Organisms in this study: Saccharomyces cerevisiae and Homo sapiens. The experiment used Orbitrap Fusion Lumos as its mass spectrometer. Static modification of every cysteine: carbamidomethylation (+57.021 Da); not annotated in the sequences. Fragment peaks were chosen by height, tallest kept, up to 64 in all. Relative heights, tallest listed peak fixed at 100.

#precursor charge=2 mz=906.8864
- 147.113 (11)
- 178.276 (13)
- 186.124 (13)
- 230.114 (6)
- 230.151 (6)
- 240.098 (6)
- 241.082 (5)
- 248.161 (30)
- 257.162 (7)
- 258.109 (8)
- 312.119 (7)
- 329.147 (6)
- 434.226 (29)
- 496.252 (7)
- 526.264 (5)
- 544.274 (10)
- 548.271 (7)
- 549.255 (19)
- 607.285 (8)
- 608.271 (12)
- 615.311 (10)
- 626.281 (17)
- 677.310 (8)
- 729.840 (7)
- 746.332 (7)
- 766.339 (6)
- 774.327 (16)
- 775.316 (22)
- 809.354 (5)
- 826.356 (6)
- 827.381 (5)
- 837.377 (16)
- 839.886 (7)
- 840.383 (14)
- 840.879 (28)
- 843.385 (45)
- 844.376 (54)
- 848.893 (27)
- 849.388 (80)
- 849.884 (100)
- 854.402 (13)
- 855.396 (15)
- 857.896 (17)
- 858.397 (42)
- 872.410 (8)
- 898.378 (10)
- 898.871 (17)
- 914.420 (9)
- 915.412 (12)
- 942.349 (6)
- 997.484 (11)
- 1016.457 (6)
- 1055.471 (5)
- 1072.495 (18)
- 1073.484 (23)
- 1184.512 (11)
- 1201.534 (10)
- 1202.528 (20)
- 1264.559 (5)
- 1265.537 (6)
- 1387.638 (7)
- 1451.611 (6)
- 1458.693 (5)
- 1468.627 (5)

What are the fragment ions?
147.113 y1 +K, 248.161 y2 +T, 434.226 y4 +GE, 548.271 y5 +N, 677.310 y6 +E, 258.109 b2 +QE, 329.147 b3 +A, 872.410 b9, 230.151 y2-H2O, 746.332 y7-H3PO4, 843.385 y8-H3PO4, 914.420 y9-H3PO4, 1072.495 y11-H3PO4, 1201.534 y12-H3PO4, 240.098 b2-H2O, 241.082 b2-NH3, 312.119 b3-NH3, 496.252 b5-H2O, 626.281 b6-NH3, 854.402 b9-H2O, 855.396 b9-NH3, 230.114 a2, 857.896 precursor-H3PO4^2, 898.378 precursor-NH3^2, 257.162 internal AGK, 898.871 precursor-NH3^2 13C, 1073.484 y11-H3PO4 13C

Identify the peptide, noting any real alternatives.
QEAGKEGTAPS[Phospho]ENGETK [confident]

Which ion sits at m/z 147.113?
m/z 147.113 corresponds to y1, i.e. the last residue (K), charge 1+.

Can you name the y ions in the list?
y1, y2, y4, y5 and y6.

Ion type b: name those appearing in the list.
b2, b3 and b9.

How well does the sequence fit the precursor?
m/z (calc) = 906.8860; error = +0.4 ppm.